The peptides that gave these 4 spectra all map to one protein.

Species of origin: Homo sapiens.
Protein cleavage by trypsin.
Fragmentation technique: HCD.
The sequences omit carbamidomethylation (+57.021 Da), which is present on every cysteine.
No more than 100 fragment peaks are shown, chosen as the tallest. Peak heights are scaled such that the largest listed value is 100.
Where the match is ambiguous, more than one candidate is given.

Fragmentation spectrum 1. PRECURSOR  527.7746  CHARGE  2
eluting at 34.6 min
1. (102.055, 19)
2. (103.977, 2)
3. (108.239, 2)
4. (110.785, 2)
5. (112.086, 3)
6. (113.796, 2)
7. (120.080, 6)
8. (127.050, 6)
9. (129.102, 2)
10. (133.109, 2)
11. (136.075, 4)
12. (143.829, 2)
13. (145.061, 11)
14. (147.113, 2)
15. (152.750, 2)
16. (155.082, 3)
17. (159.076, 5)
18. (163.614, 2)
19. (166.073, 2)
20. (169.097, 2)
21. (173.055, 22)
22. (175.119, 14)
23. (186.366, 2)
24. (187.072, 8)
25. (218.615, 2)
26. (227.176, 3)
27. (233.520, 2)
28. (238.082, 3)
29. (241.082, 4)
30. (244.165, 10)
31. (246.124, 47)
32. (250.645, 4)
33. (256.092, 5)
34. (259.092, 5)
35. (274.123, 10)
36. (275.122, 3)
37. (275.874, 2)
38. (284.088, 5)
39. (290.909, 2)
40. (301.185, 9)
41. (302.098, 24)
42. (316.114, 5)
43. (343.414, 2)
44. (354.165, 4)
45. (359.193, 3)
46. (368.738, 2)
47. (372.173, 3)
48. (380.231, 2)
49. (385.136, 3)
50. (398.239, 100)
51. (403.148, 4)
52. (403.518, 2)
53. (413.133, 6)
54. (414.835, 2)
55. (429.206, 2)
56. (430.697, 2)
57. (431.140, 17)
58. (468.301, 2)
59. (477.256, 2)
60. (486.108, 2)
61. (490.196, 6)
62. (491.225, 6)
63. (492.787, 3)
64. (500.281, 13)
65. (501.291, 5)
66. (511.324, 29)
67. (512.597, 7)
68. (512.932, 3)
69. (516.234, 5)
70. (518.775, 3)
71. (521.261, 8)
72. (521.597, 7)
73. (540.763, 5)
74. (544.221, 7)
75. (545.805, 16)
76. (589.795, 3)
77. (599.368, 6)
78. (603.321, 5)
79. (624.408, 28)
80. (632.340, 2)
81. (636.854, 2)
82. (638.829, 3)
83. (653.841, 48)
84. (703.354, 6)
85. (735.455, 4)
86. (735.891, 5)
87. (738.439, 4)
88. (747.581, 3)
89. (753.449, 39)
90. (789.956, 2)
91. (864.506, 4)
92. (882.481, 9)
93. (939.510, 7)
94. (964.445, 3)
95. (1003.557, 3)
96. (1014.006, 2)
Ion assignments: 147.113: y1; 244.165: y2; 301.185: y3; 398.239: y4; 511.324: y5; 624.408: y6; 753.449: y7; 939.510: y9; 173.055: b2; 302.098: b3; 431.140: b4; 544.221: b5; 129.102: y1-H2O; 380.231: y4-H2O; 284.088: b3-H2O; 413.133: b4-H2O; 145.061: a2; 403.148: a4; 155.082: int PG; 159.076: int GE-CO; 187.072: int GE; 227.176: int II; 241.082: int EE-H2O; 259.092: int EE; 316.114: int GEE; 102.055: immonium E
Best candidate: N(deam)GEEIIPGPK (confidence 99%)

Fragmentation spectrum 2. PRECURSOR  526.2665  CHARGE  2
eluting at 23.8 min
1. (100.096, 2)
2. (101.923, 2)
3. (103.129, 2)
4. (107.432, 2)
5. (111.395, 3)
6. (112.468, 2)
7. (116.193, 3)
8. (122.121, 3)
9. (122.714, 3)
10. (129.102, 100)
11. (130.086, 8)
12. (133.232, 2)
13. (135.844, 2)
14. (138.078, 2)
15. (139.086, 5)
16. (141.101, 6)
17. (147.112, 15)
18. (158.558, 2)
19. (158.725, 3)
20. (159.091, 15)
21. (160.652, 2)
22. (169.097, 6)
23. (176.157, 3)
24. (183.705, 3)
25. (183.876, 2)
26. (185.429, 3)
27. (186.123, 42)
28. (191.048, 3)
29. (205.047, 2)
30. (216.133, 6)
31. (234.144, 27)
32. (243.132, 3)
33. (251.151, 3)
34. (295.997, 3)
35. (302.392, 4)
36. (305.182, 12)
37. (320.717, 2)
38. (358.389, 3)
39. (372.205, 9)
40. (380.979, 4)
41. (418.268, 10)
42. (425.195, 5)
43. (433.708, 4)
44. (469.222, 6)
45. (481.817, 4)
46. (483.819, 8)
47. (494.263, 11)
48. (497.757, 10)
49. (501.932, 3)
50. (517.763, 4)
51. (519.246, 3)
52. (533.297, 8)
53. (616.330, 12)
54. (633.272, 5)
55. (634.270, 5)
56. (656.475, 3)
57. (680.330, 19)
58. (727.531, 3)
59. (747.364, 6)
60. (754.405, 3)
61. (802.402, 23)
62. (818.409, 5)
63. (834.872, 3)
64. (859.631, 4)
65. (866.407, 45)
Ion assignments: 147.112: y1; 234.144: y2; 305.182: y3; 418.268: y4; 533.297: y5; 680.330: y6; 866.407: y7; 433.708: y7^2; 497.757: y8^2; 186.123: b2; 372.205: b3; 519.246: b4; 634.270: b5; 129.102: y1-H2O; 130.086: y1-NH3; 216.133: y2-H2O; 616.330: y6-CH4SO; 425.195: y7-NH3^2; 169.097: b2-NH3; 159.091: immonium W
Best candidate: GKWM(ox)DLASK (confidence 99%)

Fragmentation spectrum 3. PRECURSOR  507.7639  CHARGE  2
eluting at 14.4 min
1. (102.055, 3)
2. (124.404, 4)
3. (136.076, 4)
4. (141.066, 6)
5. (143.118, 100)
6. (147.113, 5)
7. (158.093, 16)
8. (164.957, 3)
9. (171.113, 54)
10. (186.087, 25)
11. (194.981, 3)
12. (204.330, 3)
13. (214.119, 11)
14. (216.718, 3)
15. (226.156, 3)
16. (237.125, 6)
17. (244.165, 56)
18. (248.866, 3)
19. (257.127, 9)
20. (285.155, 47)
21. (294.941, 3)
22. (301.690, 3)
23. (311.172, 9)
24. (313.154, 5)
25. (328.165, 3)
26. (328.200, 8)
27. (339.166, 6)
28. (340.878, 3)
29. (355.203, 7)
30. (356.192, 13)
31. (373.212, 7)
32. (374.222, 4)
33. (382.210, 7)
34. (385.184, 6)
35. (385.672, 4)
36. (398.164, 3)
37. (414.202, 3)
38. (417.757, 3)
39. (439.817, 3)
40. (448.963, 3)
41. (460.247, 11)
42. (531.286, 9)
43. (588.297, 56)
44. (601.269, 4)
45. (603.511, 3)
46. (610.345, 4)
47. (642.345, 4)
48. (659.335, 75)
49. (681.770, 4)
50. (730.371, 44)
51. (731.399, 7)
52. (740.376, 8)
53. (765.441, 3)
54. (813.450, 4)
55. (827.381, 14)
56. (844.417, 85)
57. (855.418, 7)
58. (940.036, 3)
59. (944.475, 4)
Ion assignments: 147.113: y1; 244.165: y2; 373.212: y3; 588.297: y6; 659.335: y7; 730.371: y8; 844.417: y9; 171.113: b2; 285.155: b3; 356.192: b4; 226.156: y2-H2O; 827.381: y9-NH3; 414.202: y9-NH3^2; 339.166: b4-NH3; 143.118: a2; 328.200: a4; 158.093: int NA-CO; 186.087: int NA; 214.119: int VN; 257.127: int NAA; 102.055: immonium E
Best candidate: AVNAAGASEPK (confidence 99%)

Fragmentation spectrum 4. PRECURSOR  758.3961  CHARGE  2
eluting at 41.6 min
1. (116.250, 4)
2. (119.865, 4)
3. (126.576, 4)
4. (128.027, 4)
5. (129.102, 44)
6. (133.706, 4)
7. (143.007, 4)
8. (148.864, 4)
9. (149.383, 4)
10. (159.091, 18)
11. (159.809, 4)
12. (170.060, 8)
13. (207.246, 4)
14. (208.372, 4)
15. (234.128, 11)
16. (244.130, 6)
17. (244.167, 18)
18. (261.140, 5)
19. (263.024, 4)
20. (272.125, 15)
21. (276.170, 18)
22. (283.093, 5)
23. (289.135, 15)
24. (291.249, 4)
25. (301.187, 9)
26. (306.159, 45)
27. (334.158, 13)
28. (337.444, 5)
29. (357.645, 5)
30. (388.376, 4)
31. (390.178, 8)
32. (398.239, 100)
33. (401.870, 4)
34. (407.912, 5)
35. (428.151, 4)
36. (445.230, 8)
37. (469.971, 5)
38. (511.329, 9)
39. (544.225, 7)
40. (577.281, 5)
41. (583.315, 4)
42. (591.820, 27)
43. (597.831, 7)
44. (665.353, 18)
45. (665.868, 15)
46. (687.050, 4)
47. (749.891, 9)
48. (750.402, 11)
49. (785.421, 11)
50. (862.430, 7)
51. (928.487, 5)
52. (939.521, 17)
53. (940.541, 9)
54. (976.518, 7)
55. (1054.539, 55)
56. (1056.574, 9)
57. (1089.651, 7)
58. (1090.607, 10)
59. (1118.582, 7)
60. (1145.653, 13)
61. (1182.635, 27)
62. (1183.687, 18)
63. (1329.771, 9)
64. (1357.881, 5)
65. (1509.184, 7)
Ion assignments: 244.167: y2; 301.187: y3; 398.239: y4; 511.329: y5; 939.521: y9; 1054.539: y10; 1182.635: y11; 591.820: y11^2; 665.353: y12^2; 334.158: b2; 577.281: b4; 129.102: y1-H2O; 583.315: y11-NH3^2; 445.230: b3-NH3; 306.159: a2; 749.891: p-NH3^2; 244.130: int KN(deam); 276.170: int FK; 159.091: immonium W
Best candidate: WFKN(deam)GEEIIPGPK (confidence 99%)

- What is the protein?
  Myosin-binding protein C, slow-type (MYBPC1, Q00872).

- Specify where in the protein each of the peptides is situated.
  GKWMDLASK (97-105), WFKNGEEIIPGPK (374-386), NGEEIIPGPK (377-386), AVNAAGASEPK (812-822).

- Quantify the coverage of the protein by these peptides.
  Coverage by residue: 33 of 1141 (3%).